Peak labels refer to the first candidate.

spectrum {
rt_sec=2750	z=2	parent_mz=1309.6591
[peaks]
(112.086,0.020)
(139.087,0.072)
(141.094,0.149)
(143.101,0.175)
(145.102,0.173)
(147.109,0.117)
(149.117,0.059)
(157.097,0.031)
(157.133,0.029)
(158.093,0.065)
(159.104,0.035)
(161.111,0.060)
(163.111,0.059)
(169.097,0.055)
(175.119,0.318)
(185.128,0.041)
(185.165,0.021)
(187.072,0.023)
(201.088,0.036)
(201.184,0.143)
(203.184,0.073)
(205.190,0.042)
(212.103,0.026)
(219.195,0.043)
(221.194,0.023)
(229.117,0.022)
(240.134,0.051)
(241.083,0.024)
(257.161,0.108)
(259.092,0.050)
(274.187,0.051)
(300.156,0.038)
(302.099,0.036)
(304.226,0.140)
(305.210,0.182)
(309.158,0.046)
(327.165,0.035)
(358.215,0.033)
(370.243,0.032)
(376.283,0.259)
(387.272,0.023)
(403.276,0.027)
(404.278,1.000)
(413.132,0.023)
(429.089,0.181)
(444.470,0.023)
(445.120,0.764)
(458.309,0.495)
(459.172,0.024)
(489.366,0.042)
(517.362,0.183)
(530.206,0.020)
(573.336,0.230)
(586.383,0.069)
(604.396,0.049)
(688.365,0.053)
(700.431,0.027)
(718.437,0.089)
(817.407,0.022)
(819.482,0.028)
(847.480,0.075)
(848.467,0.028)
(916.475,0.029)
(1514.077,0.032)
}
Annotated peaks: R-NH3 immonium (112.086) | int. AL-CO (157.133) | y1-NH3 (158.093) | int. PA (169.097) | y1 (175.119) | int. AL (185.128) | int. DA (187.072) | int. AE (201.088) | int. EV (229.117) | int. PAA (240.134) | int. EE-H2O (241.083) | y2-NH3 (257.161) | int. EE (259.092) | y2 (274.187) | int. DAL (300.156) | int. DDA (302.099) | whole tag (305.210) | int. PAAS (327.165) | y3-NH3 (370.243) | a1 (376.283) | y3 (387.272) | b1 (404.278) | y4 (458.309) | int. AEEE (459.172) | a2 (489.366) | b2 (517.362) | y5 (573.336) | b3-H2O (586.383) | b3 (604.396) | y6 (688.365) | b4-H2O (700.431) | b4 (718.437) | y7 (817.407) | a5 (819.482) | b5 (847.480) | y8 (916.475)
Matches: {"(itraq8)-VLSNEPAASAAEEEVEDDALVR": "99%"}
Calculated mass: 2617.3026 Da
Error: +0.4 ppm
Stretches of unproven order: P6-E14

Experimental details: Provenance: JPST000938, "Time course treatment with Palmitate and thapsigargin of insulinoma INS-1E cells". The material is from Rattus rattus. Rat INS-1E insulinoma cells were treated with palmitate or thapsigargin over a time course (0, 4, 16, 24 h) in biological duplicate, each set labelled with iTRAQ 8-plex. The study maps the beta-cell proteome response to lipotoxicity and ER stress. Experimental condition: material: INS-1E insulinoma cells; strain: INS-1E. Digested with trypsin. The spectra come from LTQ Orbitrap Velos, and fragmentation was by HCD.